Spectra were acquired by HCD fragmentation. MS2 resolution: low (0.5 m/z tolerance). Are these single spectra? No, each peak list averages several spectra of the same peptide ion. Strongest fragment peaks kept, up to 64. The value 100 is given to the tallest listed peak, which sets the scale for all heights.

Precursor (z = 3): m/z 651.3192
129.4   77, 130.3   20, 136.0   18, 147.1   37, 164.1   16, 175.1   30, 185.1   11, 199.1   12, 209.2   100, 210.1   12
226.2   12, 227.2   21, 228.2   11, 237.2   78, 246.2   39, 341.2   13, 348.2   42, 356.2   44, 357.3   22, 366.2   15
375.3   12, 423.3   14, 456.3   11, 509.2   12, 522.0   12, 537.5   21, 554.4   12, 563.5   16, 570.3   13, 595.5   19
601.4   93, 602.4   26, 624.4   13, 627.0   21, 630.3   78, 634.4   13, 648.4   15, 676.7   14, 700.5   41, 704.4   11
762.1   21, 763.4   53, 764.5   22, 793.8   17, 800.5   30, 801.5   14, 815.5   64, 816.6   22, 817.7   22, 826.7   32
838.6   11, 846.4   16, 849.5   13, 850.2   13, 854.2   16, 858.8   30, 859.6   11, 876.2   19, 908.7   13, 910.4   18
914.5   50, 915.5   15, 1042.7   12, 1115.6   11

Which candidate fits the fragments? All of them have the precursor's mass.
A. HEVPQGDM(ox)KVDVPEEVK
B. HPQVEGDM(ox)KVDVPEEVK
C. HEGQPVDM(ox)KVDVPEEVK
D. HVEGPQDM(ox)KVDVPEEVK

Pick D, HVEGPQDM(ox)KVDVPEEVK. Matches among the b and y ions: 18 for A, 17 for B, 17 for C and 21 for D.

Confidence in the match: 99%
Identified fragments: 147.1 y1 | 209.2 a2 | 237.2 b2 | 246.2 y2 | 348.2 b3-H2O or y9(3+) | 366.2 b3 | 375.3 y3 | 423.3 b4 | 522.0 y9(2+) | 595.5 y10(2+) | 601.4 y5 | 602.4 y5 isotope | 627.0 b11(2+) | 630.3 b6-H2O | 648.4 b6 | 676.7 b12(2+) | 700.5 y6 | 763.4 b7 | 764.5 b7 isotope | 793.8 y14(2+) | 815.5 y7 | 816.6 y7 isotope | 854.2 b15(2+) | 858.8 y15(2+) | 910.4 b8 | 914.5 y8 | 915.5 y8 isotope | 1042.7 y9